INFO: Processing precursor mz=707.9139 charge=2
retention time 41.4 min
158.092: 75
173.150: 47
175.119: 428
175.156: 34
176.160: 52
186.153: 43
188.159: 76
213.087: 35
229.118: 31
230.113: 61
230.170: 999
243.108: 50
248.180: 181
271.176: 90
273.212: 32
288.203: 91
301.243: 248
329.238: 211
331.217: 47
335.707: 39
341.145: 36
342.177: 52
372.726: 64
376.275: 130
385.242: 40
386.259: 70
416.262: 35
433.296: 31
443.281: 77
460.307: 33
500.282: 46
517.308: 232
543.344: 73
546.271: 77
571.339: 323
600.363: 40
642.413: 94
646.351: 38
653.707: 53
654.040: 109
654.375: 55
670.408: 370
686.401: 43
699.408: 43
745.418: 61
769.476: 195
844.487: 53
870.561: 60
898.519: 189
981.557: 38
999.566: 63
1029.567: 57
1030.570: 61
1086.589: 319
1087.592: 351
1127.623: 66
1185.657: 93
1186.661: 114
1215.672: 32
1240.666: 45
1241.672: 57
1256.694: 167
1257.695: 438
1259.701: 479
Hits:
- [TMT6plex]-VGGQVVETQIR - confident, 99%
Intensity explained: 65%; Bonds covered: 10 of 10; Precursor neutral mass: 1413.813 Da; Residues whose order the peaks leave open: none
Peak identities: {"158.092": "y1-17", "175.119": "y1", "229.118": "int(VE)", "230.113": "int(TQ)", "230.170": "whole tag", "243.108": "int(GGQ)", "271.176": "y2-17", "288.203": "y2", "301.243": "a1", "329.238": "b1", "342.177": "int(GGQV)", "386.259": "b2", "416.262": "y3", "443.281": "b3", "500.282": "y4-17", "517.308": "y4", "543.344": "a4", "571.339": "b4", "642.413": "a5", "646.351": "y5", "670.408": "b5", "745.418": "y6", "769.476": "b6", "844.487": "y7", "898.519": "b7", "981.557": "b8-18", "999.566": "b8", "1029.567": "y9", "1030.570": "y9 13C", "1086.589": "y10", "1087.592": "y10 13C", "1127.623": "b9"}

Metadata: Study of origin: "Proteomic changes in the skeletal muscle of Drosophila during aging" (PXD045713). Material from Drosophila melanogaster was analysed. Recorded for this sample: run type: fraction series; strain: w1118; material: thorax (skeletal muscle), male; mixed conditions: age 1 week and 8 weeks; fraction: 14. Proteins were subjected to digestion with trypsin. Which instrument and fragmentation? Orbitrap Fusion and HCD.